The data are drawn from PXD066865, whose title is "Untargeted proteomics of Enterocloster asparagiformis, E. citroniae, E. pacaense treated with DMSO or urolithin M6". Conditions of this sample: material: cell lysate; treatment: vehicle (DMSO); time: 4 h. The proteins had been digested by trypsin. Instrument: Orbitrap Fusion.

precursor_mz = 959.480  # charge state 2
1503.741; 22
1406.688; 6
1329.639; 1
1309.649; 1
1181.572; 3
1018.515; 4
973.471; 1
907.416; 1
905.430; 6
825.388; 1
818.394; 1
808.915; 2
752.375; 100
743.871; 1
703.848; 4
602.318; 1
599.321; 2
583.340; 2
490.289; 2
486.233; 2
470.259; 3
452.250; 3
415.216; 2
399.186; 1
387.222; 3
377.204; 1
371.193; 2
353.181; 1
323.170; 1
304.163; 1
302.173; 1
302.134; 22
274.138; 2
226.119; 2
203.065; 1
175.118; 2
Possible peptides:
  SDVIPPQYISSEANIER - 99%
PTMs: none | Explained intensity: 90% | Backbone bonds with an ion: 12 of 16 | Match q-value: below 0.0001 | Protein: Glucose-1-phosphate adenylyltransferase (glgC, A0ABV1D830) | Residues: 277-293 | Observed mass: 1916.945 Da | Order not fixed by the main ion series: S1-D2, S11-E12, A13-I15
Identified fragments: y1 +R (175.118); y2 +E (304.163); y5 +ANI (602.318); y7 +SE (818.394); y8 +S (905.430); y9 +I (1018.515); y10 +Y (1181.572); y11 +Q (1309.649); y12 +P (1406.688); y12²⁺ (703.848); y13 +P (1503.741); y13²⁺ (752.375); y14²⁺ +I (808.915); b2 +SD (203.065); b3 +V (302.134); b4 +I (415.216); a3 (274.138); a4 (387.222); int(PQ) (226.119); int(PPQ) (323.170); int(PPQY) (486.233); int(PPQYI) (599.321)